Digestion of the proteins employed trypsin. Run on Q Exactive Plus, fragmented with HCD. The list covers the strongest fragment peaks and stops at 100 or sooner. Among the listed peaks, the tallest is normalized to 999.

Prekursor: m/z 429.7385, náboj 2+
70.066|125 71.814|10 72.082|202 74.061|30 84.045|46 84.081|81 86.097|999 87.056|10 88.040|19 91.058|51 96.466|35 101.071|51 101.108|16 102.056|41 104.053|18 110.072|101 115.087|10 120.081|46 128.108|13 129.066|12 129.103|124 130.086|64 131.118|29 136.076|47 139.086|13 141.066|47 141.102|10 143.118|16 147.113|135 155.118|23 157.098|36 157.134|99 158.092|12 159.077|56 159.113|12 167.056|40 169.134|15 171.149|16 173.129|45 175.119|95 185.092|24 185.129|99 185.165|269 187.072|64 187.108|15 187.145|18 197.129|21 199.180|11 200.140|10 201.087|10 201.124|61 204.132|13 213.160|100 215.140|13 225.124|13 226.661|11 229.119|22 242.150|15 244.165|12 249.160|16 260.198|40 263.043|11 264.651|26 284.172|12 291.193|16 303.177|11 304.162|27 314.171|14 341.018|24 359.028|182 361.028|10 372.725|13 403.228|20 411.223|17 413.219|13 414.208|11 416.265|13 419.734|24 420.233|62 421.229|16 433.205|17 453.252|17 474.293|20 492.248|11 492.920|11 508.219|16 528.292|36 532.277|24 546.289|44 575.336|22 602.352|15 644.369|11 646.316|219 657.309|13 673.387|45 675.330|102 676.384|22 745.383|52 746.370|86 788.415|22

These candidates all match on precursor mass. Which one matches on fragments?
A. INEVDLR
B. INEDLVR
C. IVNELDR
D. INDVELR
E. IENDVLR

C

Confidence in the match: 0.95
Ions assigned: immonium V 72.082, immonium E-H2O 84.045, immonium L/I 86.097, immonium N 87.056, immonium D 88.040, immonium E 102.056, y1-NH3 158.092, y1 175.119, a2 185.165, b2 213.160, y3 403.228, precursor-NH3(2+) 421.229, y4 532.277, y5 646.316, y6 745.383